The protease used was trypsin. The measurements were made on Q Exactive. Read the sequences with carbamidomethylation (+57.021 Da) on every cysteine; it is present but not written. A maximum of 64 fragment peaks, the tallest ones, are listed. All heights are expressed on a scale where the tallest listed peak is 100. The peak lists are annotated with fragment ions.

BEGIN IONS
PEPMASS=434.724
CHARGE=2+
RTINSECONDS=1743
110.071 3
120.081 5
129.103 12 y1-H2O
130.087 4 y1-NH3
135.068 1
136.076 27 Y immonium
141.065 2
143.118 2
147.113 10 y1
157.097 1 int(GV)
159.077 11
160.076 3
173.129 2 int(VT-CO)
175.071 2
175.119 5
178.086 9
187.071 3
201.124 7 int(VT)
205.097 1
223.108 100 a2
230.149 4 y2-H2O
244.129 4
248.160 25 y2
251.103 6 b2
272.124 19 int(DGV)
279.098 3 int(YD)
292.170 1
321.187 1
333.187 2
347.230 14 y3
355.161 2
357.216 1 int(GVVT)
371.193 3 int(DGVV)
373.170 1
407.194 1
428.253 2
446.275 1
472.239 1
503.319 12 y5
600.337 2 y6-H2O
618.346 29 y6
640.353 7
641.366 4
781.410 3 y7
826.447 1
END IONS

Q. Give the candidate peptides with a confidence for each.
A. SYDGVVTK
P(correct): 0.99

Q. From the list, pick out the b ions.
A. b2.

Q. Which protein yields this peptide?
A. Aminomethyltransferase (LOC101249137, A0A3Q7F579), residues 388 to 395.

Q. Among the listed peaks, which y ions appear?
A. y1, y2, y3, y5, y6 and y7.

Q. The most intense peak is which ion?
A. The peak at m/z 223.108 is assigned to a2, which represents the first 2 residues (SY), charge 1+, minus CO.